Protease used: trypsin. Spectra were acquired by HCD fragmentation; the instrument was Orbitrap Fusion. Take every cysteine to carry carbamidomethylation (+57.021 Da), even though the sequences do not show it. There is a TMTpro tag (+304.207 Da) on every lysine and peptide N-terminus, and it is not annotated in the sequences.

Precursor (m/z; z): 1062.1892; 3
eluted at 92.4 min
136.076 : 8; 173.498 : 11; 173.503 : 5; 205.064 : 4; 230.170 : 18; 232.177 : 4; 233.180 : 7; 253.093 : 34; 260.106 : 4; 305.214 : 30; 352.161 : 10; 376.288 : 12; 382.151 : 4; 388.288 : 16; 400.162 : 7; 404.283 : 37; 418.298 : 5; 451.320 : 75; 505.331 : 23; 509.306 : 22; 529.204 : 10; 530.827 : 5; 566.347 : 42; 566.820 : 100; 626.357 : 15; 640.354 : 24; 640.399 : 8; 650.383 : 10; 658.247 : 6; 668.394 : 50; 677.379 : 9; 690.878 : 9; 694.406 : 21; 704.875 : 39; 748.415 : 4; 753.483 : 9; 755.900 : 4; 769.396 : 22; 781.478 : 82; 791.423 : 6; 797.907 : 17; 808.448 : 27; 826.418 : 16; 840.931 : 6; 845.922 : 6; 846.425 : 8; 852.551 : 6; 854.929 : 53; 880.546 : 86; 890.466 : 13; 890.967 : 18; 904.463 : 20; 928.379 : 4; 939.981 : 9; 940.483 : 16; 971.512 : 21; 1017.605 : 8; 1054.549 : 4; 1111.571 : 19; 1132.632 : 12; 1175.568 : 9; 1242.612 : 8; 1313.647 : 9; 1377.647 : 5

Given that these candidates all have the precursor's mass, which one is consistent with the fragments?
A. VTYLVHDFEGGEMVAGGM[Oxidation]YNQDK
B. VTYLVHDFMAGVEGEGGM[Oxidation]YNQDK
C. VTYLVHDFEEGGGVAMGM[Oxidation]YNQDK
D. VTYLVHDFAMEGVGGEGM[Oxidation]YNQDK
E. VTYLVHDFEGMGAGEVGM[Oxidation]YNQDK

Which one? C, VTYLVHDFEEGGGVAMGM[Oxidation]YNQDK.

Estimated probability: 90%
Could also be: VTYLVHDFEEGGGVAM[Oxidation]GMYNQDK 5%
Marked peaks for the first candidate: 136.076 is imm(Y) | 205.064 is internal-GM[Oxidation] | 253.093 is internal-HD | 260.106 is internal-AMG | 305.214 is intact tag | 352.161 is internal-VHD | 376.288 is a1 | 400.162 is internal-HDF | 404.283 is b1 | 451.320 is y1 | 505.331 is b2 | 509.306 is b6²⁺ | 529.204 is internal-HDFE | 566.347 is y2 | 566.820 is b7²⁺ | 640.354 is b8²⁺ | 640.399 is a3 | 650.383 is b3-H2O | 668.394 is b3 | 677.379 is y3-NH3 | 694.406 is y3 | 704.875 is b9²⁺ | 753.483 is a4 | 769.396 is b10²⁺ | 781.478 is b4 | 791.423 is y4-NH3 | 797.907 is b11²⁺ | 808.448 is y4 | 826.418 is b12²⁺ | 845.922 is b13-H2O²⁺ | 846.425 is b13-H2O²⁺ M+1 | 852.551 is a5 | 854.929 is b13²⁺ | 880.546 is b5 | 904.463 is b14²⁺ | 939.981 is b15²⁺ | 940.483 is b15²⁺ M+1 | 971.512 is y5 | 1017.605 is b6 | 1054.549 is y6-CH4SO | 1111.571 is y7-CH4SO | 1132.632 is b7 | 1175.568 is y7 | 1242.612 is y8-CH4SO | 1313.647 is y9-CH4SO | 1377.647 is y9